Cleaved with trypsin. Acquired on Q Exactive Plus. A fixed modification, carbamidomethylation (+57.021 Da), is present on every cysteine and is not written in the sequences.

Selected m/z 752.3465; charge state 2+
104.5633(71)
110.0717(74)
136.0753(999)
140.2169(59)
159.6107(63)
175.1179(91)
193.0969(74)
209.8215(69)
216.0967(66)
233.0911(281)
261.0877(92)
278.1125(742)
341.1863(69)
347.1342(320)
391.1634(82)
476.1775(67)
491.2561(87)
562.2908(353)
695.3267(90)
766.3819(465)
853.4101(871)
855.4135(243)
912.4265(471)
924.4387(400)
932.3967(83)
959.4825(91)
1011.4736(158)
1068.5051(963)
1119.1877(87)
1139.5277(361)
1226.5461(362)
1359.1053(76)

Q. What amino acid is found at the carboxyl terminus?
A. It is arginine (R).

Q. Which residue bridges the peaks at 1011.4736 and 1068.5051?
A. The interval measures 57.0315 and matches glycine (G), residue mass 57.0215.

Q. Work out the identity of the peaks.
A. 136.0753: imm Y; 175.1179: y1; 216.0967: internal SAG; 261.0877: b2-17; 278.1125: b2; 347.1342: b3-18; 476.1775: b5-17; 491.2561: y5; 562.2908: y6; 766.3819: y8; 853.4101: y9; 924.4387: y10; 1011.4736: y11; 1068.5051: y12; 1139.5277: y13; 1226.5461: y14

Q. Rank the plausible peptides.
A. YNSAGSASGFATGTGR (prob. 0.99)

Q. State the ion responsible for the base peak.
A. For m/z 136.0753, the assignment is imm Y: the immonium ion of tyrosine.

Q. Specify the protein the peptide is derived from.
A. DIX domain-containing protein (TGGT1_220090, S7VPB3), residues 202 to 217.

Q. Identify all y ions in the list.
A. y1, y5, y6, y8, y9, y10, y11, y12, y13 and y14.

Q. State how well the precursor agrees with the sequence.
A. Against the calculated m/z of 752.3448, the error is +2.3 ppm.